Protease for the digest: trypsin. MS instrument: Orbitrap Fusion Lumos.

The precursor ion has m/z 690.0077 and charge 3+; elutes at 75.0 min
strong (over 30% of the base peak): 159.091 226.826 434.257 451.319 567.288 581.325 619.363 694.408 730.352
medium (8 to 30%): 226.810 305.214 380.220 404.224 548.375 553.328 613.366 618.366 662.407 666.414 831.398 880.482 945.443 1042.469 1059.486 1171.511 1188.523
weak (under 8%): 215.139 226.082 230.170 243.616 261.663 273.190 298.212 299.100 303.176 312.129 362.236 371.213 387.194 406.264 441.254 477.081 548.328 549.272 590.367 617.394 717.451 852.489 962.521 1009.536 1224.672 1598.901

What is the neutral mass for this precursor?
Computed: 2067.001 Da. Method: (m/z − 1.00728) × 3.

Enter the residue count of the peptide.
13 residues long.

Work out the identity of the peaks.
159.091	W immonium
303.176	y2
305.214	cleaved tag
387.194	y3-NH3
404.224	y3
406.264	a1
434.257	b1
549.272	y4-H2O
553.328	a2
567.288	y4
581.325	b2
666.414	a3
694.408	b3
730.352	y5
831.398	y6
852.489	a4
880.482	b4
945.443	y7
1009.536	b5
1059.486	y8
1188.523	y9

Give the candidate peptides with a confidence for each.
{"[TMTpro]-EFLWENNTYYTQR": "confident, 99%"}